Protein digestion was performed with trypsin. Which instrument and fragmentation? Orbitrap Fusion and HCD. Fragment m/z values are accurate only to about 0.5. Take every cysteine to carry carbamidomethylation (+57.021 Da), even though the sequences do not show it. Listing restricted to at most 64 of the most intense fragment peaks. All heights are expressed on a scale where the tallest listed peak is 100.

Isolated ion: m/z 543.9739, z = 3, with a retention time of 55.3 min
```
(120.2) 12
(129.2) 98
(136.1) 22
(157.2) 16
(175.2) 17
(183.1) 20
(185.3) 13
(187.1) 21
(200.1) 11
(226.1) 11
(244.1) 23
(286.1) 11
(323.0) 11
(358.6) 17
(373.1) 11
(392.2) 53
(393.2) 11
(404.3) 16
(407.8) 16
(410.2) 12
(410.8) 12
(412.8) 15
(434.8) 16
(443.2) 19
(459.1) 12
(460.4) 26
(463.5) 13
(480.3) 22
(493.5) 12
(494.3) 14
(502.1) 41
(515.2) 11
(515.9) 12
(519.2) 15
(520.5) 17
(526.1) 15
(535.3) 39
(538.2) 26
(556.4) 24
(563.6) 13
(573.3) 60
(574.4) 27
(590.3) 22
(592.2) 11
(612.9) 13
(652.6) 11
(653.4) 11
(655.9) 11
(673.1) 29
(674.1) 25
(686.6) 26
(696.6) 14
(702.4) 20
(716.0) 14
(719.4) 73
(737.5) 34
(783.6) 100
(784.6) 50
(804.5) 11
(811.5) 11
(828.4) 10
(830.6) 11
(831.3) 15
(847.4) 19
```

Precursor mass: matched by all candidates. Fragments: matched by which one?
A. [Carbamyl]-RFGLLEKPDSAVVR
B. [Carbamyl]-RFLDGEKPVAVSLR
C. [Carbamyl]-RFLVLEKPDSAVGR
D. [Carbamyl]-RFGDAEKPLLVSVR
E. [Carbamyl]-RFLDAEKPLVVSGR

The answer is D.

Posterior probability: 85%
Ions assigned:
175.2 → y1
460.4 → y4
686.6 → y6
783.6 → y7
392.2 → y7^2+
716.0 → y13^2+
200.1 → b1
519.2 → b4
590.3 → b5
719.4 → b6
847.4 → b7
157.2 → y1-H2O
556.4 → y10^2+ or y5-NH3
573.3 → y5 or b5-NH3
538.2 → precursor-H2O^3+
120.2 → F immonium
784.6 → y7 isotope